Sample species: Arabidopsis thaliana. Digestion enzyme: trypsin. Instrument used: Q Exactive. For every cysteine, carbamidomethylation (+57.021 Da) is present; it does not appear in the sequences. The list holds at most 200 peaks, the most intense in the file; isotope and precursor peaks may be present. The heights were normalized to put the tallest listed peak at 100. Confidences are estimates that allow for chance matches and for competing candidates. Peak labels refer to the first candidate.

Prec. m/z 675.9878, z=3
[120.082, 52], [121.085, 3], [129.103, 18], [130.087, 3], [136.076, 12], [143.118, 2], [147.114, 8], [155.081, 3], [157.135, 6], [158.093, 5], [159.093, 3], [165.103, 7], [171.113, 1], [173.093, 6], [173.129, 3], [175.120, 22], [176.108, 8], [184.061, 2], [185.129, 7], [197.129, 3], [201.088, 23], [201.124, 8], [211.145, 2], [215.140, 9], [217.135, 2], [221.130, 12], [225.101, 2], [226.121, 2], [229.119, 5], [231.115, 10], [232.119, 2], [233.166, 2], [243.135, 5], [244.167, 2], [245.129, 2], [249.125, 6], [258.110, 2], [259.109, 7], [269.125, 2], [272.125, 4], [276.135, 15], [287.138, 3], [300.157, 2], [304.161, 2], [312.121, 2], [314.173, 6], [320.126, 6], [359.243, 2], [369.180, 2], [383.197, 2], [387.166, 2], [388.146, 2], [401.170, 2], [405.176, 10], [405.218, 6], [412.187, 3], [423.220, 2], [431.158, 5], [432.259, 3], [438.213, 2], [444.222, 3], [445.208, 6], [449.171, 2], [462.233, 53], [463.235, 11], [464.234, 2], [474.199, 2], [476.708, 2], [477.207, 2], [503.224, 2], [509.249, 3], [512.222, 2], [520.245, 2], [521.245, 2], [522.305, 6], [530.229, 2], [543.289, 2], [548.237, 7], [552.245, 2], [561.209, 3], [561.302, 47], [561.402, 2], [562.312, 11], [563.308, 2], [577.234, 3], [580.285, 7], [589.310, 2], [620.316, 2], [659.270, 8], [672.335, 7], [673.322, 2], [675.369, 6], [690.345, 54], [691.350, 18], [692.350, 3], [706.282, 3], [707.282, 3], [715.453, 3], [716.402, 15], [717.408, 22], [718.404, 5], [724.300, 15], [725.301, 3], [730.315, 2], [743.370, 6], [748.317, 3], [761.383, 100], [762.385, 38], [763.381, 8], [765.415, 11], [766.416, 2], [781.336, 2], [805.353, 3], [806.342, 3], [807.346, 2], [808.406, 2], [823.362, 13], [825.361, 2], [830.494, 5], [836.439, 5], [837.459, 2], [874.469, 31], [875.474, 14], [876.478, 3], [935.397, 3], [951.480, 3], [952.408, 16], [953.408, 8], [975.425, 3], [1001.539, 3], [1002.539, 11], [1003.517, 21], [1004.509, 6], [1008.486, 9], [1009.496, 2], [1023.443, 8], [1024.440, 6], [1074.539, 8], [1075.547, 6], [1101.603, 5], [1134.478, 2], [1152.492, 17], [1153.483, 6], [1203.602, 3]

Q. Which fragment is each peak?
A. 120.08 imm(F), 121.09 imm(F) M+1, 157.14 internal IA-CO, 158.09 y1-NH3, 173.09 internal EA-CO, 175.12 y1, 185.13 internal IA, 201.09 internal EA, 201.12 internal VE-CO, 215.14 internal EI-CO, 229.12 internal VE, 243.14 internal EI, 258.11 internal QE, 259.11 b2-NH3, 272.13 internal GDV, 276.14 b2, 287.14 y2-NH3, 300.16 internal VEA, 304.16 y2, 314.17 internal AEI, 320.13 internal FGD, 387.17 b3-H2O, 388.15 b3-NH3, 401.17 internal GDVE, 405.18 b3, 405.22 y3, 444.22 y4-H2O, 445.21 y4-NH3, 449.17 internal EFGD, 462.23 y4, 463.24 y4 M+1, 464.23 y4 M+2, 543.29 y5-H2O, 552.25 b4, 561.30 y5, 672.34 y6-H2O, 673.32 y6-NH3, 690.35 y6, 691.35 y6 M+1, 692.35 y6 M+2, 706.28 b6-H2O, 707.28 b6-H2O M+1, 724.30 b6, 725.30 b6 M+1, 743.37 y7-H2O, 761.38 y7, 762.39 y7 M+1, 805.35 b7-H2O, 806.34 b7-NH3, 807.35 b7-NH3 M+1, 823.36 b7, 874.47 y8, 875.47 y8 M+1, 876.48 y8 M+2, 935.40 b8-NH3, 952.41 b8, 953.41 b8 M+1, 1003.52 y9, 1023.44 b9, 1024.44 b9 M+1, 1074.54 y10, 1075.55 y10 M+1, 1134.48 b10-H2O, 1152.49 b10, 1203.60 y11

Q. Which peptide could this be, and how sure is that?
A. FQEFGDVEAEIAEVGTER
Posterior probability: 99%

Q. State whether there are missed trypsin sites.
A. Count: 0.